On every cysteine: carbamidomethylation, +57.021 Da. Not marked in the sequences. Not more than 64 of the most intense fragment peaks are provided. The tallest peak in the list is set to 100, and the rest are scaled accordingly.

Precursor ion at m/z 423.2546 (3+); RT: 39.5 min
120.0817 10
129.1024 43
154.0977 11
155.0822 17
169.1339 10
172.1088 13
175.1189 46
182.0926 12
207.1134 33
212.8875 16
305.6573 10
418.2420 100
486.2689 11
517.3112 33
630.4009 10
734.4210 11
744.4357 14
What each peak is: 418.2420 y4 | 175.1189 y1 | 517.3112 y5 | 744.4357 y7 | 172.1088 a2 | 182.0926 b2-H2O | 734.4210 b7-NH3 | 630.4009 y6
Call: QAPVKNLVGSVR [fairly high]
Molecular formula: C55H98N18O16
Calculated mass: 1266.7408 Da
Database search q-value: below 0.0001
Neutral mass: 1266.742 Da
Order taken from the database: Q1-K5, G9-V11

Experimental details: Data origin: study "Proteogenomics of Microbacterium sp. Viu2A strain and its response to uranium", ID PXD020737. This one is from Microbacterium sp. Recorded for this sample: strain: Viu2A. Digestion of the proteins employed trypsin. Spectra from Q Exactive HF.